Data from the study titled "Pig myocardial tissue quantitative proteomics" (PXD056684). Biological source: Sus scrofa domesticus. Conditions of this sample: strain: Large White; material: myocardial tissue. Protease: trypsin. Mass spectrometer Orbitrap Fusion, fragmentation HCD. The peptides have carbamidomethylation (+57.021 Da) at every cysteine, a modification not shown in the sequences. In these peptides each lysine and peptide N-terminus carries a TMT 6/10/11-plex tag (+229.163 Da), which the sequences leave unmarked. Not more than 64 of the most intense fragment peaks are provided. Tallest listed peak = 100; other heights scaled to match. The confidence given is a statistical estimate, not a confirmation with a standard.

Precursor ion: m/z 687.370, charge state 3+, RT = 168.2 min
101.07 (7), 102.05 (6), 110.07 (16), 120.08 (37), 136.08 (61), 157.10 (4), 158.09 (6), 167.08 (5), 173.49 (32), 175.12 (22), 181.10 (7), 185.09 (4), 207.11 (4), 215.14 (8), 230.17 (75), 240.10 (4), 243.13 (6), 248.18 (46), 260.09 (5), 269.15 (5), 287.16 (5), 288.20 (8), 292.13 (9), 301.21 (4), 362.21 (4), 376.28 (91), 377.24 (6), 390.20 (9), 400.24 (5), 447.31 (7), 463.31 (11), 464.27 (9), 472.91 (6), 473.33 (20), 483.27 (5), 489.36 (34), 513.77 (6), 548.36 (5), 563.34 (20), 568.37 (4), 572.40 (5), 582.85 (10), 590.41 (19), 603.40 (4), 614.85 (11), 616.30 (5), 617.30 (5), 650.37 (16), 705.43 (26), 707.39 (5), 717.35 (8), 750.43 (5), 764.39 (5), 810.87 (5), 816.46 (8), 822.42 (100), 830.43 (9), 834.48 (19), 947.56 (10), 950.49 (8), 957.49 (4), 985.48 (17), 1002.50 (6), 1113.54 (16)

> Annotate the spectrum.
376.28 → y(1)
489.36 → y(2)
590.41 → y(3)
705.43 → y(4)
834.48 → y(5)
947.56 → y(6)
377.24 → b(1)
464.27 → b(2)
563.34 → b(3)
650.37 → b(4)
707.39 → b(5)
822.42 → b(6)
985.48 → b(7)
1113.54 → b(8)
572.40 → y(3)-18
816.46 → y(5)-18
957.49 → a(7)
215.14 → int TL
243.13 → int LE
260.09 → int SGD
292.13 → int YQ
101.07 → imm Q
102.05 → imm E
120.08 → imm F
136.08 → imm Y
230.17 → cleaved tag

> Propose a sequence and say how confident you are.
FSVSGDYQLEDTLK [0.99]

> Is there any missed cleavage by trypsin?
No.

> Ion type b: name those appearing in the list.
b1, b2, b3, b4, b5, b6, b7 and b8.

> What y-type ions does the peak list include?
y1, y2, y3, y4, y5 and y6.

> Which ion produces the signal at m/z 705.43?
The ion y(4) accounts for m/z 705.43: the last 4 residues (DTLK), charge 1+.